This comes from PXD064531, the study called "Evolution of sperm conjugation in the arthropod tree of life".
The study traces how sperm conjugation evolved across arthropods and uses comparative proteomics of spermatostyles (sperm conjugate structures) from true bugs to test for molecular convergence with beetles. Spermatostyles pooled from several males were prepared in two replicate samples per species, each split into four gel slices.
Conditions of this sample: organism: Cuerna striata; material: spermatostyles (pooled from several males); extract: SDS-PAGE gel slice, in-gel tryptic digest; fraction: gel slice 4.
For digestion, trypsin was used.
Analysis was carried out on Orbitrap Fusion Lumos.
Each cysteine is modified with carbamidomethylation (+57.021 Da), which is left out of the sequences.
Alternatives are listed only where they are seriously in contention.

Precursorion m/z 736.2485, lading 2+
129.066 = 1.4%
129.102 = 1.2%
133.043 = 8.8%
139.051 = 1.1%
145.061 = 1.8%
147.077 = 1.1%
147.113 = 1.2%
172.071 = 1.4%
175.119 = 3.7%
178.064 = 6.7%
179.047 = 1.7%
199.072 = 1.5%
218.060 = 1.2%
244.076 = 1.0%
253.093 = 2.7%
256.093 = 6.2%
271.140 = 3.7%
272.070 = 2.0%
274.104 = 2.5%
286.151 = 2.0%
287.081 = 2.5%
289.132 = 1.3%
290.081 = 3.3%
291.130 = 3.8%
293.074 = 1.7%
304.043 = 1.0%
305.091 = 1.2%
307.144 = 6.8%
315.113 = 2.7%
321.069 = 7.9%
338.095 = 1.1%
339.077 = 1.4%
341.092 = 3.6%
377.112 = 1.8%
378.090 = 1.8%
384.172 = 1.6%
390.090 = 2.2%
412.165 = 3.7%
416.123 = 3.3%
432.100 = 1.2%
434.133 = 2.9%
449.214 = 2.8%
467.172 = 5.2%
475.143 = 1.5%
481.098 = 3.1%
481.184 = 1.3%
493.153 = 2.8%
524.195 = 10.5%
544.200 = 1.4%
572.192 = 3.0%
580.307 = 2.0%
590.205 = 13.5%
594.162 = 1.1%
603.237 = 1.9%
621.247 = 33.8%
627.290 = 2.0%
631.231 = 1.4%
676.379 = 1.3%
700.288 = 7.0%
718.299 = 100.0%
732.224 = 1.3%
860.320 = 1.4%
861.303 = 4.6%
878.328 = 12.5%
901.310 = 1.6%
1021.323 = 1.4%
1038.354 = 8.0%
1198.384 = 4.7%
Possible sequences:
  GSECCCPPGCCK	0.99
Elemental formula: C53H86N18O21S5
Calculated monoisotopic mass: 1470.4818 Da
From protein: Uncharacterized protein (g.19935, A0A1B6EQ90)
Precursor neutral mass: 1470.482 Da
Peaks accounted for:
129.102 y1-H2O+
133.043 immonium C(cam)
145.061 b2+
147.113 y1+
218.060 internal-GC
256.093 b3-H2O+
272.070 internal-EC-H2O
274.104 b3+
289.132 y2-H2O+
290.081 internal-EC
293.074 internal-CC-CO
307.144 y2+
315.113 internal-PGC
321.069 internal-CC
377.112 internal-SEC
378.090 internal-GCC
412.165 internal-CPPG
416.123 b4-H2O+
434.133 b4+
467.172 y3+
475.143 internal-PGCC
481.098 internal-CCC
524.195 y4+
572.192 internal-PPGCC
594.162 b5+
621.247 y5+
718.299 y6+
861.303 y7-NH3+
878.328 y7+
1021.323 y8-NH3+
1038.354 y8+
1198.384 y9+